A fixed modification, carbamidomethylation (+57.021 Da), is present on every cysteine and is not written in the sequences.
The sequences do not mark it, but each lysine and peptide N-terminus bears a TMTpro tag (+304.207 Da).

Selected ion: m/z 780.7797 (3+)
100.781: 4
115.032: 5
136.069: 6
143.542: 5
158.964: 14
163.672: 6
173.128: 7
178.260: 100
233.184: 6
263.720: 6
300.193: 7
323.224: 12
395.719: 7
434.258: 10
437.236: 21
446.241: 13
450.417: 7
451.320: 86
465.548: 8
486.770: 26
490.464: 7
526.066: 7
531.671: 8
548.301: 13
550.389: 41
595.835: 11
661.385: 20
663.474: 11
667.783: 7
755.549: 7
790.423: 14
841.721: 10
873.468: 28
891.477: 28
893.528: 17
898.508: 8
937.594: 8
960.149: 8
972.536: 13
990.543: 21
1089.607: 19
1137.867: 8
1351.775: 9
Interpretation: ENIETVVTGSLDDLVK (very strong, 99%)
PTMs: only the fixed ones
Elemental formula: C90[13C]14H176N20[15N]4O35
Monoisotopic mass: 2339.3081 Da
Precursor mass error: +3.9 ppm
Matched intensity: 49%
Backbone bonds with an ion: 11 of 15
Taxon: Mus musculus
Observed mass: 2339.317 Da
Stretches of unproven order: T8-L11
Matched peaks:
int. TVV: 300.193
b1: 434.258
y1: 451.320
b2: 548.301
y2: 550.389
b3: 661.385
y3: 663.474
b4: 790.423
b5-H2O: 873.468
b5: 891.477
y5: 893.528
b6-H2O: 972.536
b6: 990.543
b7: 1089.607

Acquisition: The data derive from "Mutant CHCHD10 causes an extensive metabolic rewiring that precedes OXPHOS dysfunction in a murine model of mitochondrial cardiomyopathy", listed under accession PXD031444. The biological source of the sample is Mus musculus. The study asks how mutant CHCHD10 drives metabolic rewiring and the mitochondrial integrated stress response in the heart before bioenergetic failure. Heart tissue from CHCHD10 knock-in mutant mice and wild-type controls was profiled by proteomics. Digestion enzyme: trypsin. Which instrument and fragmentation? Orbitrap Fusion Lumos and HCD.